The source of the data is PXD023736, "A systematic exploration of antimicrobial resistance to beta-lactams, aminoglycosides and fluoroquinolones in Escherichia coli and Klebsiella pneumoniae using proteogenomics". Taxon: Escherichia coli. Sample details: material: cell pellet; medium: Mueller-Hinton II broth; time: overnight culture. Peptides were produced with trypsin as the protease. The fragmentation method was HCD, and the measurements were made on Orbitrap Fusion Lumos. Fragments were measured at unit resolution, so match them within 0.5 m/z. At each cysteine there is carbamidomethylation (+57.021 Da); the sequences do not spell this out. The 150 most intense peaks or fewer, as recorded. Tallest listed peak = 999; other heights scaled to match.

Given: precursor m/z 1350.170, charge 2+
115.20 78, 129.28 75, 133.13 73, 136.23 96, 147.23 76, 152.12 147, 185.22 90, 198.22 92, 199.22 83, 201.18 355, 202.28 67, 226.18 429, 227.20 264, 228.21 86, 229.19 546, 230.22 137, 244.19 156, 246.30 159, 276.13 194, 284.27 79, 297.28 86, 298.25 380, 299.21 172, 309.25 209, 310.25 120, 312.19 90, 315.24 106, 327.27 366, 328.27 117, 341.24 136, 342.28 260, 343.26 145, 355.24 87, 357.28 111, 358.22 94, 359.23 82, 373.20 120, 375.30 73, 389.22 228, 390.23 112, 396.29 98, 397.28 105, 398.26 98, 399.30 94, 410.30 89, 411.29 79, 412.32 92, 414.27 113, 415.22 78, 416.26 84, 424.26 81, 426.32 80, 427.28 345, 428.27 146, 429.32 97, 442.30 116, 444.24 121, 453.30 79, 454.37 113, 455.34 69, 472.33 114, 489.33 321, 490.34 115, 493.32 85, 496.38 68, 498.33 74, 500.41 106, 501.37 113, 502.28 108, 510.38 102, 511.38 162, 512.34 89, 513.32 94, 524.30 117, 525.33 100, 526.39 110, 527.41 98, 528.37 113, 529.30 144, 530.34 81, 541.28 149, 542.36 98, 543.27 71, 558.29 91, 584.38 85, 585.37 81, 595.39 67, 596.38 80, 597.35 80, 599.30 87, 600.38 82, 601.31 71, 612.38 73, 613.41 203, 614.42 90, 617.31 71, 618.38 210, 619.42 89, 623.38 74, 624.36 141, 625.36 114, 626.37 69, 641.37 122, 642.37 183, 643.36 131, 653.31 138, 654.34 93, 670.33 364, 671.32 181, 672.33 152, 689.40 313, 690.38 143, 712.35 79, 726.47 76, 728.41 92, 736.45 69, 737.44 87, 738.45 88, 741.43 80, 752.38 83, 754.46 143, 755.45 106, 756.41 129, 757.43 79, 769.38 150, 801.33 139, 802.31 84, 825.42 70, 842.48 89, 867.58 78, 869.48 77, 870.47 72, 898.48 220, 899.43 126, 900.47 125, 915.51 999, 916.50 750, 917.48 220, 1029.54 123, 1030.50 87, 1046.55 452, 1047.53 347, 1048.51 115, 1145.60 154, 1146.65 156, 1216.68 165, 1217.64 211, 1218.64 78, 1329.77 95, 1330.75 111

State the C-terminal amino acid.
Lysine (K)

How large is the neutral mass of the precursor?
The expression (m/z − 1.00728) × 2 evaluates to 2698.325 Da.

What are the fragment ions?
147.23 → y1 +K
246.30 → y2 +V
375.30 → y3 +E
489.33 → y4 +N
618.38 → y5 +E
689.40 → y6 +A
915.51 → y8 +PE
1046.55 → y9 +M
1145.60 → y10 +V
1216.68 → y11 +A
1329.77 → y12 +L
229.19 → b2 +DL
342.28 → b3 +L
502.28 → b4 +C
617.31 → b5 +D
842.48 → b7 +PQ
1030.50 → b9 +TS
129.28 → y1-H2O
357.28 → y3-H2O
472.33 → y4-NH3
898.48 → y8-NH3
1029.54 → y9-NH3
599.30 → b5-H2O
825.42 → b7-NH3
201.18 → a2
490.34 → y4+i
619.42 → y5+i
690.38 → y6+i
899.43 → y8-NH3+i
916.50 → y8+i
1047.53 → y9+i

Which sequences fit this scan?
DLLCDPQTSGGLLLAVMPEAENEVK
P(correct): 99%